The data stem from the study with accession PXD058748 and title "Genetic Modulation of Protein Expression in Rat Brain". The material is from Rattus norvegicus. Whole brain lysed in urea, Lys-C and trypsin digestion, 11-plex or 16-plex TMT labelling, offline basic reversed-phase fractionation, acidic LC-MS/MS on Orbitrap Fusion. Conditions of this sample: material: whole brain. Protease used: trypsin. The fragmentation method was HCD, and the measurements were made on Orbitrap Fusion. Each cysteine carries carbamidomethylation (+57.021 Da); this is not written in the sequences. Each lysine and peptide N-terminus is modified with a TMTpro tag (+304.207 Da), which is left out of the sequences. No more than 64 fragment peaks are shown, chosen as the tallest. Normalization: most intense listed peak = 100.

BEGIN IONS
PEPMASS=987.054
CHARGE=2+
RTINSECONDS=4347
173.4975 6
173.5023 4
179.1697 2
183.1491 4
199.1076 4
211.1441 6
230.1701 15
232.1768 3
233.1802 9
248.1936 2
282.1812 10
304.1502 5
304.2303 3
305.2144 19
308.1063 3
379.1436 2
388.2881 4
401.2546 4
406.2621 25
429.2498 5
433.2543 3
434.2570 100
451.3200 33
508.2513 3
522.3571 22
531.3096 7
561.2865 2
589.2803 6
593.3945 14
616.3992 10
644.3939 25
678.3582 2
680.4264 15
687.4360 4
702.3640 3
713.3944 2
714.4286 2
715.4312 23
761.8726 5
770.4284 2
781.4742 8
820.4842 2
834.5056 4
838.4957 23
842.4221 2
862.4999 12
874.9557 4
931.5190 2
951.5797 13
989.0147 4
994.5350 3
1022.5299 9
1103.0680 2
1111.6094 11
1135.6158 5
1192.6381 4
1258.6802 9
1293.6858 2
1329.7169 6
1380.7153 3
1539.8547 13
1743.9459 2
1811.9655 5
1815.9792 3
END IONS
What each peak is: 451.3200 [y1] | 522.3571 [y2] | 593.3945 [y3] | 680.4264 [y4] | 781.4742 [y5] | 838.4957 [y6] | 951.5797 [y7] | 1111.6094 [y8] | 1258.6802 [y9] | 1329.7169 [y10] | 1539.8547 [y12] | 770.4284 [y12^2+] | 434.2570 [b1] | 531.3096 [b2] | 644.3939 [b3] | 715.4312 [b4] | 862.4999 [b5] | 1022.5299 [b6] | 1135.6158 [b7] | 1192.6381 [b8] | 1293.6858 [b9] | 1380.7153 [b10] | 820.4842 [y6-H2O] | 713.3944 [y11-NH3^2+] | 406.2621 [a1] | 616.3992 [a3] | 687.4360 [a4] | 834.5056 [a5] | 994.5350 [a6] | 183.1491 [internal PL-CO] | 211.1441 [internal PL] | 282.1812 [internal PLA] | 308.1063 [internal FC] | 379.1436 [internal AFC] | 429.2498 [internal PLAF] | 589.2803 [internal PLAFC] | 702.3640 [internal PLAFCL] | 305.2144 [tag ion]
Leading candidate: EPLAFCLGTSAAK
How sure: near certain, 99%
Calculated mass: 1972.0949 Da | Matched intensity: 82% | Cleavages seen: 12 of 12 | Protein match: Long-chain fatty acid transport protein 1 (Slc27a1, P97849)